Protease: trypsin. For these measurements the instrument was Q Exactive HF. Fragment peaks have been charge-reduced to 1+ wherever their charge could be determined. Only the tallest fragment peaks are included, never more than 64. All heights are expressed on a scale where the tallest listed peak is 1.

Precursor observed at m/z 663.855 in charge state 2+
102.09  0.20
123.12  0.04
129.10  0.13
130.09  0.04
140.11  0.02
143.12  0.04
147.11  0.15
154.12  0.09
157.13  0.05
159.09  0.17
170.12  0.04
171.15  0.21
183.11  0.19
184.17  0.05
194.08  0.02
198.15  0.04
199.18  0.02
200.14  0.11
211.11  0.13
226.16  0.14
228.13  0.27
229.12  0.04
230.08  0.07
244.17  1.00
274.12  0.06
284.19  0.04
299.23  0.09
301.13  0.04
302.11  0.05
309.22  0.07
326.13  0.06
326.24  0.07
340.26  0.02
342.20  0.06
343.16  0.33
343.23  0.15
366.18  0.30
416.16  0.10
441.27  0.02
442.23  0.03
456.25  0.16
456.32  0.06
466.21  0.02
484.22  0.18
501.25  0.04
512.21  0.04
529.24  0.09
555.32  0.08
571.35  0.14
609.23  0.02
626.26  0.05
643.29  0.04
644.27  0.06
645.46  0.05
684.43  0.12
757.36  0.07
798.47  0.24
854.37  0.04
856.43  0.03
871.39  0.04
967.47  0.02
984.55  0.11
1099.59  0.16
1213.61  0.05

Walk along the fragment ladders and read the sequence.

The precursor ion (m/z 663.855, charge 2+) has a neutral mass of 1325.695 Da.

y series from the C-terminal end, starting value H2O + H+ (19.018):
y1 147.11: +128.09 = K
y2 244.17: +97.06 = P
y3 343.23: +99.06 = V
y4 456.32: +113.09 = L/I
y5 571.35: +115.03 = D
y6 684.43: +113.08 = L/I
y7 798.47: +114.04 = N
y8 984.55: +186.08 = W
y9 1099.59: +115.04 = D
Remainder from the last y ion to MH+: 227.11 = a gap, perhaps L/I + N, or Q + V

Reading the b ions from the N-terminus, with a proton (1.007) as the start:
b2 228.13: +227.12 = a gap, perhaps A + R, or L/I + N, or Q + V
b3 343.16: +115.03 = D
b4 529.24: +186.08 = W
b5 643.29: +114.05 = N
b7 871.39: +228.10 = a gap, perhaps D + L/I, or E + V, or M + P, or N + N

The steps fix [gap 227.12]DWNLDLVPK, where a mass stands for residues that they leave open. Each L may be isoleucine.

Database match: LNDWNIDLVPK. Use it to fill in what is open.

Gap 227.12 -> LN (227.127)
Calculated mass 1325.698 Da; observed 1325.695 Da.

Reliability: high
Matched peaks: y2 244.17; b3 343.16; b2 228.13; y7 798.47; imm. W 159.09; y9 1099.59; int NIDL 456.25; y3 343.23; y1 147.11; y5 571.35; y2-18 226.16; y1-18 129.10; b2-17 211.11; y6 684.43; y8 984.55; a2 200.14; int NDW 416.16; b4 529.24; int ND 230.08; b3-17 326.13; int IDL 342.20; y4 456.32; int DW-28 274.12; y10 1213.61; b5-17 626.26; int DW 302.11; b7-17 854.37; b5 643.29; a4 501.25; int ID 229.12; y1-17 130.09; b4-17 512.21; b7 871.39; int WN 301.13